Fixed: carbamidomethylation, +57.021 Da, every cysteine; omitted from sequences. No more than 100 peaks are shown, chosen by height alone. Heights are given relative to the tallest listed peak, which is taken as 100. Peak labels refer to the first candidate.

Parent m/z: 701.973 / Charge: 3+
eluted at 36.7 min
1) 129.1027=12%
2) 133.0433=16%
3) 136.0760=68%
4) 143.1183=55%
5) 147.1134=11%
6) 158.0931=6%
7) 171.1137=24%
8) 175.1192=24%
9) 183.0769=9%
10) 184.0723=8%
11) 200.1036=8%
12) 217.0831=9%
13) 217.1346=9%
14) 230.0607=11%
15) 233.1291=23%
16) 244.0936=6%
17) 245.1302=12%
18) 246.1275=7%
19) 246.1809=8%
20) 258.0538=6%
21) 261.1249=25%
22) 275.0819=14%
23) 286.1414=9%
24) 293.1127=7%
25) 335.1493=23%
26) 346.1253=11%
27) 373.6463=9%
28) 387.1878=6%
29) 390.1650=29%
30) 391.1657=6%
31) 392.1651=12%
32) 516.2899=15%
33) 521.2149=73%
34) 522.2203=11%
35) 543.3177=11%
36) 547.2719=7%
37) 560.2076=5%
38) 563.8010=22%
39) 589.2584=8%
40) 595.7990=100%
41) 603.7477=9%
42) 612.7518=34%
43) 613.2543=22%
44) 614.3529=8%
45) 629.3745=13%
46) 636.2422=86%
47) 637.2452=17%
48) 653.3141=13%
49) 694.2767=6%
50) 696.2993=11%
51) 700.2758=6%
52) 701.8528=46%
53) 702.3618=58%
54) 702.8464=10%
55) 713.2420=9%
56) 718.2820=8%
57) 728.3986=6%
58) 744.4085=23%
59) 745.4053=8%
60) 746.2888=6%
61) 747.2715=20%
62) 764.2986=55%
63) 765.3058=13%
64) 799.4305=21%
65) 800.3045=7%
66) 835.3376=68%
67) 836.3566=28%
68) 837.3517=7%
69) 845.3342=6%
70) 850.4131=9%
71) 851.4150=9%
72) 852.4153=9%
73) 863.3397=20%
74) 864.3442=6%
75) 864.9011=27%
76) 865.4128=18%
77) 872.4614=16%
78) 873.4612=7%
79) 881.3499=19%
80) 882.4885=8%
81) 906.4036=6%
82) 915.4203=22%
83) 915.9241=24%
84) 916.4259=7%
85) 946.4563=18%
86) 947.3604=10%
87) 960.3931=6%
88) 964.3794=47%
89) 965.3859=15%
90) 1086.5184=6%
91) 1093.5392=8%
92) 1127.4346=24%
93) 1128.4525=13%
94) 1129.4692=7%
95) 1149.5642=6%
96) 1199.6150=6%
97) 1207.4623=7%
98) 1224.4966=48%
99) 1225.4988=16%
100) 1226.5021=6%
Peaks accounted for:
175.1192 → y1 +R
516.2899 → y4 +NQV
629.3745 → y5 +I
744.4085 → y6 +D
872.4614 → y7 +Q
1149.5642 → y9 +NY
864.9011 → y15^2
915.4203 → y16^2 +T
275.0819 → b2 +CN
158.0931 → y1-NH3
258.0538 → b2-NH3
133.0433 → a1
696.2993 → p-NH3^3
136.0760 → Y immonium
745.4053 → y6 iso1
873.4612 → y7 iso1
915.9241 → y16^2 iso1
916.4259 → y16^2 iso2
Interpretation: CNTGSGNIENYQDINQVR with a sodium ion in place of a proton (+21.982 Da) (unlocalised), strong
Measured neutral mass: 2102.897 Da

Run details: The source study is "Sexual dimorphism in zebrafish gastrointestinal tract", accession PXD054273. Sample origin: Danio rerio. Recorded for this sample: material: gastrointestinal tract. The peptides result from digestion with trypsin. Instrument used: Q Exactive HF. Fragmentation used: HCD.